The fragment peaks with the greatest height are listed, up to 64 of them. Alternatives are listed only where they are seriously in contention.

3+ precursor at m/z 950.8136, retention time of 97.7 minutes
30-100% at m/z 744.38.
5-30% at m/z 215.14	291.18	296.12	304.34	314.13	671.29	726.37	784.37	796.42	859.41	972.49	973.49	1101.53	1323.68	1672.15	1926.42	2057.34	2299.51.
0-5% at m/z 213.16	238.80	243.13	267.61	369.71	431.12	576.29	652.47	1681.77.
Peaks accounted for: 576.29 -> y5 | 744.38 -> y7 +PA | 859.41 -> y8 +D | 972.49 -> y9 +L | 1101.53 -> y10 +E | 796.42 -> b9 | 1323.68 -> b14 | 215.14 -> int. LT | 243.13 -> int. EL | 296.12 -> int. PSE-H2O | 314.13 -> int. PSE | 973.49 -> y9 iso1
ID: AGAPLTEGVEVALDPSELELDPAAMQAR (90%)
Modified residues: none
Chemical formula: C122H200N32O44S
Precursor mass error: +2.6 ppm
Order taken from the database: A1-V9, E10-D14, P15-L18, P22-A23, A24-R28

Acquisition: Proteins were digested with trypsin. Mass spectrometer used: Q Exactive.